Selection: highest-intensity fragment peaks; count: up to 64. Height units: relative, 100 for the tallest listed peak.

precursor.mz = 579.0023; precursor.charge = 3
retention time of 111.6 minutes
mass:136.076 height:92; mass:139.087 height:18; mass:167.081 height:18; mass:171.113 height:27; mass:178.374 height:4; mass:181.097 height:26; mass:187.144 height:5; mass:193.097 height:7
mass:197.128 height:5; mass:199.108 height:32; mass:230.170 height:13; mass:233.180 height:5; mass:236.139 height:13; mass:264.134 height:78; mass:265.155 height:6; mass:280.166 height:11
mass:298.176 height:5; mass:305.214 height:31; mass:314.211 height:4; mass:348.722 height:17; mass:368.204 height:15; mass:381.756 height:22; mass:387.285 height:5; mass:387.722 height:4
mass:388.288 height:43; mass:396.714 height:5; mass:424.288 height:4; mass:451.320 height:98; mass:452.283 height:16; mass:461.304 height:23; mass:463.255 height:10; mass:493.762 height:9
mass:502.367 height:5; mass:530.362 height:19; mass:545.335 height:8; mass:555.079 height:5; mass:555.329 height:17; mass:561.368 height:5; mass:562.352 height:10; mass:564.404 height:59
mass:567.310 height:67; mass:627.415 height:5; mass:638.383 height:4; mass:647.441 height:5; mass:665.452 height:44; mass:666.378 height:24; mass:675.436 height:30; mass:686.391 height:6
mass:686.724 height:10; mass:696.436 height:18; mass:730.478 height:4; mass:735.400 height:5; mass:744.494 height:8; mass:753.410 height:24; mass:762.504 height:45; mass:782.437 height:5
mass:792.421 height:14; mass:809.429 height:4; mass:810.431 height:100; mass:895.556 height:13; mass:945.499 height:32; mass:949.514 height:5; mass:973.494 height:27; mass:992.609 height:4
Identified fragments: 136.076 [Imm-Y]; 171.113 [int(PT-CO)]; 181.097 [int(PT-H2O)]; 199.108 [int(PT)]; 305.214 [intact tag]; 381.756 [y4 2+]; 424.288 [a1]; 451.320 [y1]; 452.283 [b1]; 564.404 [y2]; 567.310 [b2]; 638.383 [a3]; 647.441 [y3-H2O]; 665.452 [y3]; 666.378 [b3]; 735.400 [b4-H2O]; 744.494 [y4-H2O]; 753.410 [b4]; 762.504 [y4]; 782.437 [a5]; 792.421 [b5-H2O]; 810.431 [b5]; 945.499 [a6]; 973.494 [b6]
Peptide: (+304.21)-FDVSGYPTIK(+304.21) 50% or (+304.21)-FDVSGYPTLK(+304.21) 50%
Mass alone cannot separate the I and L versions.
Observed mass: 1733.985 Da

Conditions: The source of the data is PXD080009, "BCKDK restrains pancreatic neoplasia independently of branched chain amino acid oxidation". Species of origin: Mus musculus. Mouse pancreas tissue from a KRAS G12D PanIN model was analysed to study the role of BCKDK and BCKDH complex loss in pancreatic neoplasia. Phosphopeptides were enriched and quantified with TMT 16-plex labelling. Recorded for this sample: material: pancreas tissue; extract: phosphopeptide enrichment (Fe-NTA). Protein cleavage by trypsin. The instrument in this experiment was Orbitrap Fusion Lumos; ions were fragmented by HCD.